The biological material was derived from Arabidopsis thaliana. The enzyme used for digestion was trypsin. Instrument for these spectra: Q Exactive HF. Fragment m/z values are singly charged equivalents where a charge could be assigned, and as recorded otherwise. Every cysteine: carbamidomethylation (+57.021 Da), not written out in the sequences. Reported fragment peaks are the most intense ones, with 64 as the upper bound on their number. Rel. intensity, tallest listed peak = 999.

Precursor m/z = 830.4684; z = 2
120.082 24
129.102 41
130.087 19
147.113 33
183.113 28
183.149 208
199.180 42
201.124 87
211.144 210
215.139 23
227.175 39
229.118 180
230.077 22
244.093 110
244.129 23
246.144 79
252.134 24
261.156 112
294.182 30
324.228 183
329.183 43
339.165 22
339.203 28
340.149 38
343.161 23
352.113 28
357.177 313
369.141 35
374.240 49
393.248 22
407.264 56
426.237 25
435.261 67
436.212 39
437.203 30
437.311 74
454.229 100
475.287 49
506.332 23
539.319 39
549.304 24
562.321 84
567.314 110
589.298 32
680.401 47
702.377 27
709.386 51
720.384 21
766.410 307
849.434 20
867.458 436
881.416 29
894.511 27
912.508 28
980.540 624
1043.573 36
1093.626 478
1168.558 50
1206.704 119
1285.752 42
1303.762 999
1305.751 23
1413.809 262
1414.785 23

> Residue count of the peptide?
It has 15 residues.

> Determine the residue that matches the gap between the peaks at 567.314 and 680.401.
gap=113.087; residue=leucine or isoleucine (L/I); residue mass=113.084

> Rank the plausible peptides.
LDQPIILTGFSTLNK (near certain, 99%)

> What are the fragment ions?
immonium F = 120.082; y1-H2O = 129.102; y1-NH3 = 130.087; y1 = 147.113; PI-CO internal = 183.149; II-CO internal = 199.180; a2 = 201.124; PI internal = 211.144; LT internal = 215.139; II internal = 227.175; b2 = 229.118; DQ internal = 244.093; y2-NH3 = 244.129; y2 = 261.156; PII internal = 324.228; a3 = 329.183; b3-H2O = 339.165; QPI internal = 339.203; b3-NH3 = 340.149; b3 = 357.177; y3 = 374.240; a4 = 426.237; b4-NH3 = 437.203; PIIL internal = 437.311; b4 = 454.229; y4 = 475.287; a5 = 539.319; b5-H2O = 549.304; y5 = 562.321; b5 = 567.314; b6 = 680.401; y6 = 709.386; y7 = 766.410; y8 = 867.458; y9 = 980.540; y10 = 1093.626; y11 = 1206.704; y12-H2O = 1285.752; y12 = 1303.762; y13-H2O = 1413.809; y13-NH3 = 1414.785

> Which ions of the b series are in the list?
b2, b3, b4, b5 and b6.

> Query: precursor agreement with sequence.
Compared with the calculated m/z (830.4694), the error amounts to -1.2 ppm.

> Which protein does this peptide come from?
Acetyl-CoA carboxylase 1 (ACC1, Q38970), residues 1759 to 1773 (not unique: other genes encoding it, 8).